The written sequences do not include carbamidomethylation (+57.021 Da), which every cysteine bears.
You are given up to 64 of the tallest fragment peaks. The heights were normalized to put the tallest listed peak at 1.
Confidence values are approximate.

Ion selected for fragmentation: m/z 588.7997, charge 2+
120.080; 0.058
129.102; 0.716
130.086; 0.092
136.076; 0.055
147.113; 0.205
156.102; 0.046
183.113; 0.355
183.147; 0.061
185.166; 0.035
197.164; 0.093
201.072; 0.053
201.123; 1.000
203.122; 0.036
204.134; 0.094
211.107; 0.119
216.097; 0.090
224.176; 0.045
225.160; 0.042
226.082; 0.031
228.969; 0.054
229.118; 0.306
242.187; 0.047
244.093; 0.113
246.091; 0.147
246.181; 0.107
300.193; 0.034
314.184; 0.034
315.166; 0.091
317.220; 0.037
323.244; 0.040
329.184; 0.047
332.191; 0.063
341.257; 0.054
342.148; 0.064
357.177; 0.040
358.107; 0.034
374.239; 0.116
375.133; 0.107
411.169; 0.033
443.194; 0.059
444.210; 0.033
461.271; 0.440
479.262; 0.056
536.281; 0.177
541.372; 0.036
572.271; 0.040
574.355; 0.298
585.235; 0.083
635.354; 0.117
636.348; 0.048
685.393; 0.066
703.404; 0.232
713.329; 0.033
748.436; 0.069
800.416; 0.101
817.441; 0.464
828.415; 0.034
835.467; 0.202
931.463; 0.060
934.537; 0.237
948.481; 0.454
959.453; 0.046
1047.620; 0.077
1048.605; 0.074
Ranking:
- EVMNEISGAVK	secure, 99%
Elemental formula: C49H85N13O18S | Theoretical neutral mass: 1175.5856 Da | Precursor error: -0.7 ppm | Intensity explained: 68% | Bonds covered: 9 of 10 | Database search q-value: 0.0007 | Neutral mass: 1175.585 Da
Marked peaks: y1-H2O 129.102, y1-NH3 130.086, y1 147.113, a2 201.123, b2-H2O 211.107, int. SGA 216.097, int. NE-H2O 226.082, b2 229.118, int. NE 244.093, int. MN 246.091, y2 246.181, y3-NH3 300.193, int. SGAV 315.166, y3 317.220, int. ISGA 329.184, b3-H2O 342.148, int. NEI 357.177, y4 374.239, int. MNE 375.133, int. NEIS 444.210, y5 461.271, y6 574.355, b5-H2O 585.235, y7-H2O 685.393, y7 703.404, y8-NH3 800.416, y8 817.441, y9-NH3 931.463, y9 948.481
Another precursor seems to contribute: KLVSLVGFQGK (2+, m/z 588.36): y2 204.134, b2 242.187, y3 332.191, b3 341.257, y4 479.262, y5 536.281, b5 541.372, y6 635.354, y7 748.436, y8 835.467, y9 934.537, y10 1047.620

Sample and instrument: The enzyme used for digestion was trypsin. Mass spectrometer Orbitrap Exploris 480, fragmentation HCD.